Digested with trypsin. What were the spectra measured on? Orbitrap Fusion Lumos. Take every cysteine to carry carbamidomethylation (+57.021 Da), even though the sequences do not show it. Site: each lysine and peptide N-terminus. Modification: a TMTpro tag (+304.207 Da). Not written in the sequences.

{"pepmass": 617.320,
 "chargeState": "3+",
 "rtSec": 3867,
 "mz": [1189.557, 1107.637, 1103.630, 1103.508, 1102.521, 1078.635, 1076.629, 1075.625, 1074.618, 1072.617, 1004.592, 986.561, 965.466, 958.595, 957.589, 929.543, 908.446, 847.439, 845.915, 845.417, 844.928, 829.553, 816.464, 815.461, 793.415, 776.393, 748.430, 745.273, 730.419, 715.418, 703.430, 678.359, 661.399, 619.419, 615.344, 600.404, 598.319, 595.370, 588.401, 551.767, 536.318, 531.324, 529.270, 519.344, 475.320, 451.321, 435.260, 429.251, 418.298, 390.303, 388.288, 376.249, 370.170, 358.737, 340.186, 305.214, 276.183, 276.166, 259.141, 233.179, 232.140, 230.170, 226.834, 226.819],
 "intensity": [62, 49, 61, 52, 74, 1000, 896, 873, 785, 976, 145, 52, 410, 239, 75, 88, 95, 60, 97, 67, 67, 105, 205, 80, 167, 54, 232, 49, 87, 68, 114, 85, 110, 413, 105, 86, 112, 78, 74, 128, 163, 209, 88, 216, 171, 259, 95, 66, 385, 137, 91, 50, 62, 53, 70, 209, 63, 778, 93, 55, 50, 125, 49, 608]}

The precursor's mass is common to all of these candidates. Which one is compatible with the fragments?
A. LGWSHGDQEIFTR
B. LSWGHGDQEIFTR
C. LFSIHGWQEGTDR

A fits best. Matches among the b and y ions: 13 for A, 10 for B and 1 for C.

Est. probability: 99%
Ion assignments:
m/z 276.166: y2
m/z 536.318: y4
m/z 793.415: y6
m/z 908.446: y7
m/z 965.466: y8
m/z 1102.521: y9
m/z 551.767: y9(2+)
m/z 1189.557: y10
m/z 418.298: b1
m/z 475.320: b2
m/z 661.399: b3
m/z 748.430: b4
m/z 529.270: b7(2+)
m/z 259.141: y2-NH3
m/z 776.393: y6-NH3
m/z 730.419: b4-H2O
m/z 390.303: a1
m/z 305.214: tag ion